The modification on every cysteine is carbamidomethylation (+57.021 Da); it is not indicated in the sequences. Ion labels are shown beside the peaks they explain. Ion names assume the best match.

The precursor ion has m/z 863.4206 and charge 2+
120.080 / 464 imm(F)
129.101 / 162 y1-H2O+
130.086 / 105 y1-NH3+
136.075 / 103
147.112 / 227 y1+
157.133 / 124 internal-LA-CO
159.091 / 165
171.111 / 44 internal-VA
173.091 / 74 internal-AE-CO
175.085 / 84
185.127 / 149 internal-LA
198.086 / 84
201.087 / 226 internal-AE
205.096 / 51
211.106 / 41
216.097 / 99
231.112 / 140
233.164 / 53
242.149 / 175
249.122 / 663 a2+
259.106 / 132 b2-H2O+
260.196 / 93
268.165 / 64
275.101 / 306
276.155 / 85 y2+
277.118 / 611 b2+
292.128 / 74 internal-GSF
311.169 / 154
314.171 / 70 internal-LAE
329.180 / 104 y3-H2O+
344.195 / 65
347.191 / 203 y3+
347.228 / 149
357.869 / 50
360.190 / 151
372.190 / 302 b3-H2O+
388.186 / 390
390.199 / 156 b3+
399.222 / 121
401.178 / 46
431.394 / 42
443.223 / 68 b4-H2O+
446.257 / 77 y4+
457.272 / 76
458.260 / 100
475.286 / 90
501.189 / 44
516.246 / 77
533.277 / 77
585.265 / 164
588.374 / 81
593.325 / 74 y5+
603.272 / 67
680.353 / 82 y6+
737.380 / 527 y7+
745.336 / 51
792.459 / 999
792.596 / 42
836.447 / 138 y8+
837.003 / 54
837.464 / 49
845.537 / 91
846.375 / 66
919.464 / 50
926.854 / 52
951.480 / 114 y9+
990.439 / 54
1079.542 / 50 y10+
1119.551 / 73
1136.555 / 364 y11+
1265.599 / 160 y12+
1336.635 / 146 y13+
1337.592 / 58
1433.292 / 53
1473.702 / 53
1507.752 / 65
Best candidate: EFLAEGQDVGSFVAEK 0.99
Modified residues: none | Formula: C77H116N18O27 | Monoisotopic mass: 1724.8257 Da | Precursor error: +0.5 ppm | Matched intensity: 53% | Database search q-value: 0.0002 | Precursor neutral mass: 1724.827 Da | Residues the ladder does not order: E1-F2

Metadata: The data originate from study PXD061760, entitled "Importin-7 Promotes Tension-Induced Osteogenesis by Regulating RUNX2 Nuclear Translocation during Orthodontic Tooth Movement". Sample origin: Rattus norvegicus. Recorded for this sample: material: bone marrow mesenchymal stem cells (lysate); pull-down: anti-IPO7 antibody; extract: immunoprecipitate. The peptides result from digestion with trypsin. Spectra from Q Exactive. Where isotope peaks gave a fragment's charge, it was converted to its singly charged m/z.